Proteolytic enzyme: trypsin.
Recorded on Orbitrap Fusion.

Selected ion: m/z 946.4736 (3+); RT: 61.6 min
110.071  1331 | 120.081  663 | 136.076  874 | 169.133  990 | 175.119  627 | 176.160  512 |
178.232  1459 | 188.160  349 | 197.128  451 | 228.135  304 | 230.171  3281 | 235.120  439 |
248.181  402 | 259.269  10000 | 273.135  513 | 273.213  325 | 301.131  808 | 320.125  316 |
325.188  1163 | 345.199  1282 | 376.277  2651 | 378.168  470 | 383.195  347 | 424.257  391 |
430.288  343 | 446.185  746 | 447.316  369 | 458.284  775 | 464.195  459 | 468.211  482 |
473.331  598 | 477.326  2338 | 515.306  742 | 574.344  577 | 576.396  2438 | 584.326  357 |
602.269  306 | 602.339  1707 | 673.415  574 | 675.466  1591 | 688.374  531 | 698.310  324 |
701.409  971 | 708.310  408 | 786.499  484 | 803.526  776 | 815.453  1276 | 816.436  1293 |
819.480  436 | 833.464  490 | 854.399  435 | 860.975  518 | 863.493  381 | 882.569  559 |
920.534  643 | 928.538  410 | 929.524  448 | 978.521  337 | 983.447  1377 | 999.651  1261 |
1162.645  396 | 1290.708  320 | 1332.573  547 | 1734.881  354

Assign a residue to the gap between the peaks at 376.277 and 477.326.
The gap equals 101.049 and corresponds to threonine (T), which has a residue mass of 101.048.

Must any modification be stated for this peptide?
Yes, it is modified: a TMT 6/10/11-plex tag on K22.

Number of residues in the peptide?
It contains 22 residues.

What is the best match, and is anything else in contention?
1. HYYPHGVEYGETEEFPVQVVTK[TMT6plex] 99%

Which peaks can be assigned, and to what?
  110.071 imm H
  120.081 imm F
  136.076 imm Y
  230.171 whole tag
  273.135 a2
  301.131 b2
  325.188 int PVQ
  376.277 y1
  378.168 b6^2
  424.257 int PVQV
  446.185 b3-18
  464.195 b3
  477.326 y2
  576.396 y3
  602.269 b10^2
  675.466 y4
  698.310 b5
  708.310 b12-18^2
  786.499 y5-17
  803.526 y5
  854.399 b7
  983.447 b8
  999.651 y7
  1332.573 b11

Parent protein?
Uncharacterized protein YlbA (ylbA, O34743), residues 82 to 103.

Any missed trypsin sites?
None present.